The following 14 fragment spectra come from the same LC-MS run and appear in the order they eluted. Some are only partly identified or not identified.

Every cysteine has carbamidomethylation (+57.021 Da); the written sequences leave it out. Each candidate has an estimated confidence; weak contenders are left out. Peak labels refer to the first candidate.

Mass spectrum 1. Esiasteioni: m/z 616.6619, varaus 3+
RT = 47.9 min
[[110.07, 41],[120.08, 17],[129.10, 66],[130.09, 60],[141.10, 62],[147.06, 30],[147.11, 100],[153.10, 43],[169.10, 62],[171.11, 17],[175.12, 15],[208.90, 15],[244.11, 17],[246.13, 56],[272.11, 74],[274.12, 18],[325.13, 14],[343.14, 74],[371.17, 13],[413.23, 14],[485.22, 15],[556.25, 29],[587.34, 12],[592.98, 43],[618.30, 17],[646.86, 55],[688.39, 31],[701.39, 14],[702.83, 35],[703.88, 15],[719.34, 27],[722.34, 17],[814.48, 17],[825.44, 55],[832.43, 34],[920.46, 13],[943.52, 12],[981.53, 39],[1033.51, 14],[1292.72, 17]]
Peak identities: none made
Top hit: unknown
Observed mass: 1846.964 Da

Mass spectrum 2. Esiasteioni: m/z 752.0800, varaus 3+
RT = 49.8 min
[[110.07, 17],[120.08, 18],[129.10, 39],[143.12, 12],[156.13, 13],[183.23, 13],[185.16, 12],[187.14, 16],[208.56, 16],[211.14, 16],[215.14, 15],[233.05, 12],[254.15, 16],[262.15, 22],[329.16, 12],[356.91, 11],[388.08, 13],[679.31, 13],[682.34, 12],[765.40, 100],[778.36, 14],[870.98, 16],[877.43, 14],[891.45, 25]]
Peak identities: y2 +SR at 262.15; y6 at 679.31; y7 +V at 778.36; y8 +L at 891.45; y14++ at 765.40; b2 +IT at 215.14; b3-H2O at 254.15; a2 at 187.14; int PL at 211.14
Top hit: ITGIEPLPGENKILVTSNDSR selected as M+1 (prob. 90%)
Molecular formula: C97H165N27O34
Calculated mass: 2252.2012 Da
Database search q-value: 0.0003
Taxon: Homo sapiens
Observed mass: 2253.218 Da (M+1 peak)
Residues the ladder does not order: I1-T2, G3-L7, P8-I13, T16-D19, S20-R21

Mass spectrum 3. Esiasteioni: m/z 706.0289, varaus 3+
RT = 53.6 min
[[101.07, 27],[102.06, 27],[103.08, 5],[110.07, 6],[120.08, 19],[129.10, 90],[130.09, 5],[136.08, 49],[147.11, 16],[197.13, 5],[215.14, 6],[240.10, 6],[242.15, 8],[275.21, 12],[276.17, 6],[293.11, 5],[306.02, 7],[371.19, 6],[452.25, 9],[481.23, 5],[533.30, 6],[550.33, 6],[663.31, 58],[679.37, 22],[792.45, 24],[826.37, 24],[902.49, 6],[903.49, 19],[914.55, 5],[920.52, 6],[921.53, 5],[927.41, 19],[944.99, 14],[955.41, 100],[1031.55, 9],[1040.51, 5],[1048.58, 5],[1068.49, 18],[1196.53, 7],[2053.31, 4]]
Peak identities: y1 +K at 147.11; y2 +K at 275.21; y4 +QF at 550.33; y5 +E at 679.37; y6 +L at 792.45; y7 +Q at 920.52; y8 +Q at 1048.58; b5 at 663.31; b6 +Y at 826.37; b7 +E at 955.41; b8 +L at 1068.49; y1-H2O at 129.10; y1-NH3 at 130.09; y4-NH3 at 533.30; y7-H2O at 902.49; y7-NH3 at 903.49; y7-NH3++ at 452.25; y8-NH3 at 1031.55; a7 at 927.41; a8 at 1040.51; int LQ at 242.15; int FK at 276.17; int EY at 293.11; int ELQ at 371.19; imm(Q) at 101.07; imm(E) at 102.06; imm(F) at 120.08; imm(Y) at 136.08
Top hit: (ac)-RFSTEYELQQLEQFKK (prob. 80%)
Observed mass: 2115.065 Da

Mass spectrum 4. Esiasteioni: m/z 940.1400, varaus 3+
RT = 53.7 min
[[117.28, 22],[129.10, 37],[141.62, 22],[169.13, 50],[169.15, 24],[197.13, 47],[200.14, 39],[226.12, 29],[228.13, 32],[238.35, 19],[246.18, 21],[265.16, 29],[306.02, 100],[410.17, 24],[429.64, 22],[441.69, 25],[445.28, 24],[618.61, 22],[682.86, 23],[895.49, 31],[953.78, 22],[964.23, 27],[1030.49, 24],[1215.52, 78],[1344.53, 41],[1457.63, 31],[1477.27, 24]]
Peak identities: y2 +VK at 246.18; y4 +AQ at 445.28; y8 at 895.49; b2 +NL at 228.13; b18++ at 1030.49; y1-H2O at 129.10; a2 at 200.14
Top hit: NLTEGLKESPVCTSGWYHLAEAQVK selected as M+1 (prob. 60%)
Observed mass: 2817.398 Da (M+1 peak)

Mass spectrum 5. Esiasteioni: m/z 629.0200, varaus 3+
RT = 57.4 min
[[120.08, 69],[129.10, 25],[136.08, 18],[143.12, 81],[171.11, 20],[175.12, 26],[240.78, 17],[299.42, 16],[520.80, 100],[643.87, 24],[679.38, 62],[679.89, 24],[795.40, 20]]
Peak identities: y1 +R at 175.12; y9++ at 520.80; y11++ +FV at 643.87; y12++ +A at 679.38; b2 +GI at 171.11; a2 at 143.12; imm(F) at 120.08
Top hit: GIENLAFVPSSPDILRR selected as M+1 (prob. 85%)
Molecular formula: C84H138N24O25
Calculated mass: 1883.0265 Da
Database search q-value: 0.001
Taxon: Homo sapiens
Observed mass: 1884.038 Da (M+1 peak)
Residues the ladder does not order: G1-I2, E3-L5, F7-V8, P9-R16

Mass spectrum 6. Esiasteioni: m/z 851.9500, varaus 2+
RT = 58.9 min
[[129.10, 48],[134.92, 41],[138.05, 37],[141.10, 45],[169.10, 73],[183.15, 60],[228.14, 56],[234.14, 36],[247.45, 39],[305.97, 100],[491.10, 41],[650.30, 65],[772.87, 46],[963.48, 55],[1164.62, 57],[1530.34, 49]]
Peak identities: y2 +SK at 234.14; y6 at 650.30; y9 +LSL at 963.48; b2 +AP at 169.10; y1-H2O at 129.10; a2 at 141.10
Top hit: APIQESLLSLSDDVSK selected as M+1 (prob. 70%)
Observed mass: 1701.885 Da (M+1 peak)

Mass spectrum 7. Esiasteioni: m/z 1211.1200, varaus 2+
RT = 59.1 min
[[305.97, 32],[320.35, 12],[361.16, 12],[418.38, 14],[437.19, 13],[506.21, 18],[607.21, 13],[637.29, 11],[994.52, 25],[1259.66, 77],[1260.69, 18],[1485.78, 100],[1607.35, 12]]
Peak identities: y10 at 994.52; y13 +PPA at 1259.66; y15 +PE at 1485.78; b3 +SIC at 361.16; b4-H2O at 506.21; int ICY at 437.19
Top hit: SICYLLGQPEPPAPGTALPAPDR selected as M+1 (prob. 60%)
Observed mass: 2420.225 Da (M+1 peak)

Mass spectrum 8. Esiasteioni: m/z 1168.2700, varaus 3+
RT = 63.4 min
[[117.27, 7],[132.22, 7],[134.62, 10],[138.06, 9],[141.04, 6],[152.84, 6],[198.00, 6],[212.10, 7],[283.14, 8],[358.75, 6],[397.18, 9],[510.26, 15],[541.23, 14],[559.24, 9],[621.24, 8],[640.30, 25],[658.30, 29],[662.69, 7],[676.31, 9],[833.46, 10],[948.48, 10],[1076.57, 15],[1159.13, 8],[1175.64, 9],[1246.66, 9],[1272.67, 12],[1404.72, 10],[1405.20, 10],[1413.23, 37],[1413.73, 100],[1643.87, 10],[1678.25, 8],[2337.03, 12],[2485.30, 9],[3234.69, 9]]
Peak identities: y7 at 833.46; y8 +D at 948.48; y9 +K at 1076.57; y10 +V at 1175.64; y25++ at 1272.67; y28++ +PNA at 1413.73; b7 at 676.31; y28-H2O++ at 1404.72; y28-NH3++ at 1405.20; b6-H2O at 559.24; b7-H2O at 658.30; int PN at 212.10; int PNA at 283.14; int PNAN at 397.18; int PNANI at 510.26
Top hit: GTSTETVPNANISGGSVVADLN(deam)GLAVKDACQTLLK selected as M+1 (prob. 45%); or GTSTETVPNAN(deam)ISGGSVVADLNGLAVKDACQTLLK selected as M+1 (prob. 10%); or GTSTETVPNANISGGSVVADLNGLAVKDACQTLLK selected as M+2 (prob. 5%)
Observed mass: 3501.788 Da (M+1 peak)

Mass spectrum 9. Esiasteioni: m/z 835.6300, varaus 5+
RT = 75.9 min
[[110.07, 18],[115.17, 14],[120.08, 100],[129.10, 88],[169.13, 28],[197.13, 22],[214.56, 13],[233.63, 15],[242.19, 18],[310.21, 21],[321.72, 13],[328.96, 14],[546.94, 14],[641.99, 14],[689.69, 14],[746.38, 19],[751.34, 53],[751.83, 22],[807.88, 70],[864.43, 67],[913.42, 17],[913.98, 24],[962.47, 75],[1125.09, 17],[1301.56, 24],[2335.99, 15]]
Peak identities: y6 at 746.38; y10 at 1301.56; y12++ +SI at 751.34; y13++ +L at 807.88; y14++ +I at 864.43; y16++ +PV at 962.47; y16+++ at 641.99; b2 +IK at 242.19; b16++ at 913.98; b20++ at 1125.09; int PV-CO at 169.13; int PV at 197.13; int PVI at 310.21; imm(H) at 110.07; imm(F) at 120.08
Top hit: IKFDDVVQAIKDHAFVTSSFPVILSIEEHCSVEQQR selected as M+2 (prob. 60%)
Observed mass: 4173.114 Da (M+2 peak)

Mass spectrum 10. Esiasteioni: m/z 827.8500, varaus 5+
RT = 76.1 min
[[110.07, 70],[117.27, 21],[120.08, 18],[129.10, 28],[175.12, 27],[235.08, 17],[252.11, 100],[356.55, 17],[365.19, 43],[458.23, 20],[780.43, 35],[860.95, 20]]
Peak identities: y1 +R at 175.12; y4 +PAD at 458.23; y7 +PPK at 780.43; b2 +NH at 252.11; b3 +L at 365.19; b2-NH3 at 235.08; imm(H) at 110.07; imm(F) at 120.08
Top hit: NHLVTLPEAIHFLTEIEVLDVRENPNLVM(ox)PPKPADR selected as M+2 (prob. 45%)
Observed mass: 4134.214 Da (M+2 peak)

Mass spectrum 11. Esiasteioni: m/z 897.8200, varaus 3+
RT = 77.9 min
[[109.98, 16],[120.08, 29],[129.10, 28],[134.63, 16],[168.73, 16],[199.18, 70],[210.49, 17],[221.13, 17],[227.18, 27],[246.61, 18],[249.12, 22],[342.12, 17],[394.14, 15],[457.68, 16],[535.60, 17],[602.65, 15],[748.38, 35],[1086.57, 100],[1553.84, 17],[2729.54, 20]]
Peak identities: y6 at 748.38; y9 +PQL at 1086.57; y13 at 1553.84; b2 +LI at 227.18; y1-H2O at 129.10; a2 at 199.18; int TF-CO at 221.13; int TF at 249.12; imm(F) at 120.08
Top hit: LITFICEIFPEKIPQLPEDLFK selected as M+1 (prob. 60%)
Observed mass: 2690.438 Da (M+1 peak)

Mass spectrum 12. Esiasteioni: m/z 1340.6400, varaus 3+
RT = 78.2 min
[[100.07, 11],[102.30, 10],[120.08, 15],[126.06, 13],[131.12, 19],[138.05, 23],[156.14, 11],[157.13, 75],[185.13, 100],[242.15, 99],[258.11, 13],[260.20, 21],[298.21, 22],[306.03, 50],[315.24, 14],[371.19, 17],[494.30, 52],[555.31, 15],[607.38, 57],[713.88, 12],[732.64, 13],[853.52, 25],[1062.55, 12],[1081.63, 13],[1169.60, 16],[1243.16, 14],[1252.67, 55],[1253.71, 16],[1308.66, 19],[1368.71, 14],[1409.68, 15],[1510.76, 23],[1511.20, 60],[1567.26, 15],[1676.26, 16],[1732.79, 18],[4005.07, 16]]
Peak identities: y2 +LK at 260.20; y4 +SF at 494.30; y5 +L at 607.38; y7 +FV at 853.52; y9 +LD at 1081.63; y22++ at 1169.60; y24++ +MF at 1308.66; y26++ +SD at 1409.68; y29++ +LSD at 1567.26; y32++ +NGC at 1732.79; b2 +AI at 185.13; b3 +L at 298.21; b5 +QE at 555.31; a2 at 157.13; int LQ at 242.15; int QE at 258.11; int LQE at 371.19; imm(F) at 120.08
Top hit: AILQENGCLSDSDMFSQAGLRSEAAN(deam)GNLDFVLSFLK selected as M+1 (prob. 85%)
Molecular formula: C173H272N46O60S2
Calculated mass: 4017.9088 Da
Taxon: Homo sapiens
Observed mass: 4018.898 Da (M+1 peak)
Residues the ladder does not order: A1-I2, Q4-E5, N6-C8, L9-D11, S12-D13, M14-F15, S16-N28, L29-D30, F31-V32, S34-F35, L36-K37

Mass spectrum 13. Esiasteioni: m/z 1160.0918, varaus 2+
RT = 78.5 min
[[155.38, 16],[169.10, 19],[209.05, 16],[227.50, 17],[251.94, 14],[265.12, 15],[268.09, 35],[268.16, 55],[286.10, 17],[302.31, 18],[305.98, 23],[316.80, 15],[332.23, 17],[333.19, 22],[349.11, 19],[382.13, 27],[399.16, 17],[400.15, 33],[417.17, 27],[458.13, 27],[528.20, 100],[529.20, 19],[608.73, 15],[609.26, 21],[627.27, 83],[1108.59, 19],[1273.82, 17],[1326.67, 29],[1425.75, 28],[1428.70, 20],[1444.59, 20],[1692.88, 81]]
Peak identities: y2 +WK at 333.19; y10 at 1108.59; y12 +AF at 1326.67; y13 +V at 1425.75; y16 +PAV at 1692.88; b2 +(ac)-EN at 286.10; b3 +N at 400.15; b4 +Q at 528.20; b5 +V at 627.27; b2-H2O at 268.09; b3-H2O at 382.13; b5-H2O at 609.26; int PA at 169.10; int VPA at 268.16
Top hit: (ac)-ENNQVPAVVAFSQGSVGFLWK (prob. 40%)
Observed mass: 2318.169 Da

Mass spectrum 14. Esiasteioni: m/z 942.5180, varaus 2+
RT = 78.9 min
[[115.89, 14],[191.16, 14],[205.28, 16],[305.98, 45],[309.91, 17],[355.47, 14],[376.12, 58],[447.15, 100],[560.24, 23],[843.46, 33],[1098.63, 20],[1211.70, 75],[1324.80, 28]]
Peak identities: y8 at 843.46; y11 +AIA at 1098.63; y12 +L at 1211.70; y13 +I at 1324.80; b3 +(ac)-M(ox)AD at 376.12; b4 +A at 447.15; b5 +I at 560.24
Top hit: (ac)-M(ox)ADAIILAIAGGQELLAR (prob. 40%)
Observed mass: 1883.021 Da

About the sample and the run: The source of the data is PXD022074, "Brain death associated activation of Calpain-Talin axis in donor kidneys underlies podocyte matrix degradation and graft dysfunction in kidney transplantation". Derived from Homo sapiens. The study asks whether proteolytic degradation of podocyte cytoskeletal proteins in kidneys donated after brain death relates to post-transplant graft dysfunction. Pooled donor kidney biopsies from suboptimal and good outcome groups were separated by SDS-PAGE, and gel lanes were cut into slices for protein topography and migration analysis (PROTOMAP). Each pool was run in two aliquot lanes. The sample: run type: fraction series; material: kidney cortex biopsy, pooled; fraction: gel slice 06. enzyme=trypsin. Which instrument? Q Exactive HF.